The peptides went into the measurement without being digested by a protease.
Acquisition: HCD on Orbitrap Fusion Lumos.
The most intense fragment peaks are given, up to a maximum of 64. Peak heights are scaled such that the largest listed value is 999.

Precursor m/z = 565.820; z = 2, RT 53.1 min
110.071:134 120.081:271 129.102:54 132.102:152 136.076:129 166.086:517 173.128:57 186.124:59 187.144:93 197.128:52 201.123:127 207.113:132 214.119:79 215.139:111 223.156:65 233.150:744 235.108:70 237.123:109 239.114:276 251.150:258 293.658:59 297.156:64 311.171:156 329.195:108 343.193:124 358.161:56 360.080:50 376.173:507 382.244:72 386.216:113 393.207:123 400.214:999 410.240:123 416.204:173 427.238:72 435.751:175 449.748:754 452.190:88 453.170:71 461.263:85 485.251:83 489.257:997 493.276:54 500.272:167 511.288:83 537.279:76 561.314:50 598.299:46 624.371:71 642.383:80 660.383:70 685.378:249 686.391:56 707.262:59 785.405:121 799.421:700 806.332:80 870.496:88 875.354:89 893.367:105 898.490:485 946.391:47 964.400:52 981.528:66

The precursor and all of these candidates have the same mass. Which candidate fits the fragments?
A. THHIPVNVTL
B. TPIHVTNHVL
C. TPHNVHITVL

Answer: A

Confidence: high
Matched peaks: 110.071 (H immonium), 132.102 (y1), 173.128 (int(VT-CO)), 186.124 (int(VN-CO)), 197.128 (int(PV)), 201.123 (int(VT)), 214.119 (int(VN)), 215.139 (y2-H2O), 223.156 (int(HI-CO)), 233.150 (y2), 239.114 (b2), 251.150 (int(HI)), 293.658 (b5²⁺), 311.171 (int(PVN)), 343.193 (b6²⁺), 358.161 (b3-H2O), 376.173 (b3), 400.214 (b7²⁺), 410.240 (int(PVNV)), 449.748 (b8²⁺), 461.263 (a4), 489.257 (b4), 500.272 (b9²⁺), 511.288 (int(PVNVT)), 624.371 (y6-H2O), 642.383 (y6), 685.378 (b6), 799.421 (b7), 870.496 (a8), 898.490 (b8), 981.528 (b9-H2O)